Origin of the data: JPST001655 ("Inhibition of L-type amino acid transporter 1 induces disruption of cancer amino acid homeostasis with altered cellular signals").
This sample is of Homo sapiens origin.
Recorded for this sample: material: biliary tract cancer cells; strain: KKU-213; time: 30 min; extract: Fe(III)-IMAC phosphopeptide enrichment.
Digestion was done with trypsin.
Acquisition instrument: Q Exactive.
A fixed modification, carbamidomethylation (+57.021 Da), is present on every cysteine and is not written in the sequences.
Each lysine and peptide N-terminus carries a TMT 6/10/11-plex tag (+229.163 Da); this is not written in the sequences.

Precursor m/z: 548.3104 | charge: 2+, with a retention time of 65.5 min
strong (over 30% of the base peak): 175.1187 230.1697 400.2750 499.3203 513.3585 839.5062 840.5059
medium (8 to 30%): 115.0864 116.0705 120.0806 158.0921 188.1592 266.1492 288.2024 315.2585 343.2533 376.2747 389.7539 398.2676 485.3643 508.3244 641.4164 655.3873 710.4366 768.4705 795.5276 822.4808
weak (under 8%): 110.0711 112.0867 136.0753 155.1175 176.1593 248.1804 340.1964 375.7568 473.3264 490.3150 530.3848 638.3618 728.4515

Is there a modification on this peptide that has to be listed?
Yes. To report: phosphorylation on S5.

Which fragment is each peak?
p-H3PO4^2: 499.3203
intact tag: 230.1697
y1: 175.1187
b3: 513.3585
b2: 400.2750
y6-H3PO4: 655.3873
a3: 485.3643
y1-NH3: 158.0921
y2: 288.2024
b1: 343.2533
a1: 315.2585
b5-H3PO4: 710.4366
b4: 641.4164
R-NH3 immonium: 112.0867

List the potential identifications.
LGLQS[+79.9663]LR 0.99